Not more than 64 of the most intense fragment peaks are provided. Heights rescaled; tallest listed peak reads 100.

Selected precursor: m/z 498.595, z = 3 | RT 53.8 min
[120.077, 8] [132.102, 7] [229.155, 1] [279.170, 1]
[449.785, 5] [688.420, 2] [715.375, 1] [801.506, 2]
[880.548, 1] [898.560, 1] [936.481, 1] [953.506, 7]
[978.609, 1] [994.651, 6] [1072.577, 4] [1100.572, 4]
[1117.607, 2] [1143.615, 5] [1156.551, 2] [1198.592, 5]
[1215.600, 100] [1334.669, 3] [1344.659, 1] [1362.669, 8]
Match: RPRWATQGFDFL - 0.90
Molecular formula: C70H100N20O17; Theoretical neutral mass: 1492.7575 Da; Backbone bonds with an ion: 4 of 11; Source protein: Mitogen-activated protein kinase kinase kinase 4 (MAP3K4, Q9Y6R4); Residues: 1088-1099; Protein's organism: Homo sapiens; Neutral mass: 1492.763 Da; Stretches of unproven order: R1-G8
Marked peaks: [(132.102, "y1"), (279.170, "y2"), (936.481, "b8-17"), (953.506, "b8"), (1072.577, "a9"), (1100.572, "b9"), (1215.600, "b10"), (1334.669, "a11"), (1344.659, "b11-18"), (1362.669, "b11")]
Further peaks fit a co-eluting peptide: VPLLKSLEV (2+, m/z 499.32): y6 688.420, y7 801.506, b8 880.548, y8 898.560

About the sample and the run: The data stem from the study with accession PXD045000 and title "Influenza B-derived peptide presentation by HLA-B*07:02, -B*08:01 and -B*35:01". Sample source (organism): Homo sapiens. The sample: strain: C1R.B*07:02; material: B-lymphoblastoid cells; genotype: transfected with HLA-B*07:02; treatment: uninfected; extract: HLA class I peptides immunopurified with W6/32 antibody; fraction: pool 6. Enzyme: none (no digestion step). The mass spectrometer used for acquisition was Q Exactive.